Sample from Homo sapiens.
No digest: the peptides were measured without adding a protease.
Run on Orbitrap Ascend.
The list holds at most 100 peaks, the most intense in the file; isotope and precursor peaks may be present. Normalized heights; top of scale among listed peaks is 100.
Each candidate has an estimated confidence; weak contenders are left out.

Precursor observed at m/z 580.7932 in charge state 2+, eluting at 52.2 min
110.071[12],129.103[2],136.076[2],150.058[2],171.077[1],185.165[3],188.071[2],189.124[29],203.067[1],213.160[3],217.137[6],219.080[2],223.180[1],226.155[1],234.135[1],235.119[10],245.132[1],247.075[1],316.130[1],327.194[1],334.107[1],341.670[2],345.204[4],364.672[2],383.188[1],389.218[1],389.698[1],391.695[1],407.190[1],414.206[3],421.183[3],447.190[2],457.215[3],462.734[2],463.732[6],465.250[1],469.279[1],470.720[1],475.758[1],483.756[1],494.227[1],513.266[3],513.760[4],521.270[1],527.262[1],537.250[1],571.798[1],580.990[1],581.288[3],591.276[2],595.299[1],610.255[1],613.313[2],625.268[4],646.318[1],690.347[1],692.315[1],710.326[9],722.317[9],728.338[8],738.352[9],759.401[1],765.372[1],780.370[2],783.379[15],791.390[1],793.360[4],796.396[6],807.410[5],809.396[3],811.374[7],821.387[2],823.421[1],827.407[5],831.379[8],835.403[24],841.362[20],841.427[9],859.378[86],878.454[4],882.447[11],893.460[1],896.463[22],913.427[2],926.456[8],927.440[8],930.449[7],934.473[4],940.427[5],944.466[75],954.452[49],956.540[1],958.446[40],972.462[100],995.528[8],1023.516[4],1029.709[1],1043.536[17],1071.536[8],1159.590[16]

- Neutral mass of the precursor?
  1159.572 Da [(m/z − 1.00728) × 2].

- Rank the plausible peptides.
  HPKYSDMIVA - 99%

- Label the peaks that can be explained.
  110.07 Imm-H; 136.08 Imm-Y; 185.17 int(IV-CO); 189.12 y2; 203.07 int(SD); 213.16 int(IV); 217.14 int(MI-CO); 219.08 int(DM-CO); 226.16 int(PK); 235.12 b2; 245.13 int(MI); 247.08 int(DM); 334.11 int(SDM); 345.20 b3-H2O; 364.67 b6^2; 389.22 int(PKY); 421.18 b7-H2O^2; 447.19 int(SDMI); 463.73 y8^2; 494.23 int(KYSD); 527.26 b9-H2O^2; 591.28 int(PKYSD); 595.30 b5-H2O; 613.31 b5; 710.33 b6-H2O; 722.32 int(PKYSDM); 728.34 b6; 831.38 a7; 841.36 b7-H2O; 859.38 b7; 926.46 y8; 944.47 a8; 954.45 b8-H2O; 972.46 b8; 1023.52 y9; 1043.54 a9; 1071.54 b9